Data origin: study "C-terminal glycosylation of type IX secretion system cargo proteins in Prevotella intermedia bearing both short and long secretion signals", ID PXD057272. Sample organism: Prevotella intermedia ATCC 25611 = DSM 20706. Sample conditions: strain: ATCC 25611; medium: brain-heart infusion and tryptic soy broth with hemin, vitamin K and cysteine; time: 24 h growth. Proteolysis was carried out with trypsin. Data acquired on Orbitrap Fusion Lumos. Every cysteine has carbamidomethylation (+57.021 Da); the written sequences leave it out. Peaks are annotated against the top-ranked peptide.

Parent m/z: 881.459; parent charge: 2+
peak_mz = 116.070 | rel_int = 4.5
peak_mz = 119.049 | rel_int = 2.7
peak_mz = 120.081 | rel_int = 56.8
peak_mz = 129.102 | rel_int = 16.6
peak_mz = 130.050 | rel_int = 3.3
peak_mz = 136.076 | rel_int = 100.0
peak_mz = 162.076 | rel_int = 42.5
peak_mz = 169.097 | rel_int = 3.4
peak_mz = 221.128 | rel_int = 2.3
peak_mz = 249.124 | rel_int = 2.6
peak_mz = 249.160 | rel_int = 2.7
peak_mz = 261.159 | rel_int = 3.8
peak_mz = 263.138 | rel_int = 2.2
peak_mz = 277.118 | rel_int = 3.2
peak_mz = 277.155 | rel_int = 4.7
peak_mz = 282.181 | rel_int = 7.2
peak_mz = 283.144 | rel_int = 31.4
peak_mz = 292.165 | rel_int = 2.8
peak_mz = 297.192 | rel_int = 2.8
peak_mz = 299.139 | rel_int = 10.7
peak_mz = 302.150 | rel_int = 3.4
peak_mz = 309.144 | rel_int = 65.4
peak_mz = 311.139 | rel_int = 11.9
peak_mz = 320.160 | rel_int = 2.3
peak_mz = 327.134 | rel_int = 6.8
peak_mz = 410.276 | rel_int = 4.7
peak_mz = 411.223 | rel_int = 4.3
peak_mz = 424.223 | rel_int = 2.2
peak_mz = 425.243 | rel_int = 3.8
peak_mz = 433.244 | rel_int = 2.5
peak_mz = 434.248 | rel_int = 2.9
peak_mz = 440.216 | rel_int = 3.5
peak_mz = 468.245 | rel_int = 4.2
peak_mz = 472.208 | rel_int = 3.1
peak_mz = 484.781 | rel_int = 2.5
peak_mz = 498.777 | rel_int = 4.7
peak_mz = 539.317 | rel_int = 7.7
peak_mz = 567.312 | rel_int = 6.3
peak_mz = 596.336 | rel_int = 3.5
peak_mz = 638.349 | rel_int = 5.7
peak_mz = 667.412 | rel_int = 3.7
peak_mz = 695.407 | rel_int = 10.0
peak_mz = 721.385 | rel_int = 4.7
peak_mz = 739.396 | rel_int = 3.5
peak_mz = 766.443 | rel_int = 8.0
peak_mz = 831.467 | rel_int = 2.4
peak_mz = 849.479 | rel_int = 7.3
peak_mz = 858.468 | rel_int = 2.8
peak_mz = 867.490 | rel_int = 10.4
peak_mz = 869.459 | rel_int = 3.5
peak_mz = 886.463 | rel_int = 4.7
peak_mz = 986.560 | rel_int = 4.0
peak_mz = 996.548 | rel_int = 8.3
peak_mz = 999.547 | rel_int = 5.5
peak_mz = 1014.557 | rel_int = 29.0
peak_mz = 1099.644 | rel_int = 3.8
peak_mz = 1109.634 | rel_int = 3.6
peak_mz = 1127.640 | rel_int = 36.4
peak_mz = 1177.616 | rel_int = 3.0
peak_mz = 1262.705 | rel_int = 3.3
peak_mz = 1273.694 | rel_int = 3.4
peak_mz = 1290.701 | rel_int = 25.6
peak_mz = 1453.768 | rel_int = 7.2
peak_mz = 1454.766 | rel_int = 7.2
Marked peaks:
* 162.08 = y1 +E[Methyl]
* 309.14 = y2 +F
* 472.21 = y3 +Y
* 297.19 = b3 +KPA
* 410.28 = b4 +L
* 539.32 = b5 +E
* 596.34 = b6 +G
* 695.41 = b7 +V
* 766.44 = b8 +A
* 867.49 = b9 +T
* 434.25 = b9++
* 1014.56 = b10 +F
* 1127.64 = b11 +L
* 1290.70 = b12 +Y
* 1453.77 = b13 +Y
* 849.48 = b9-H2O
* 425.24 = b9-H2O++
* 996.55 = b10-H2O
* 498.78 = b10-H2O++
* 1109.63 = b11-H2O
* 1273.69 = b12-NH3
* 667.41 = a7
* 986.56 = a10
* 1099.64 = a11
* 1262.71 = a12
* 169.10 = internal PA
* 221.13 = internal TF-CO
* 249.12 = internal TF
* 249.16 = internal LY-CO
* 261.16 = internal FL
* 277.16 = internal LY
* 282.18 = internal PAL
* 283.14 = internal YF-CO
* 299.14 = internal YY-CO
* 302.15 = internal ATF-H2O
* 311.14 = internal YF
* 320.16 = internal ATF
* 327.13 = internal YY
* 411.22 = internal PALE
* 424.22 = internal FLY
* 433.24 = internal ATFL
* 440.22 = internal LYY
* 468.25 = internal PALEG
* 567.31 = internal PALEGV
* 120.08 = Imm-F
* 136.08 = Imm-Y
* 1454.77 = b13 M+1
Assignment: KPALEGVATFLYYFE[Methyl], probability 90%
Share of listed intensity explained: 89%; Cleavages seen: 12 of 14; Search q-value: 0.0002; Precursor neutral mass: 1760.903 Da; Residues the ladder does not order: K1-A3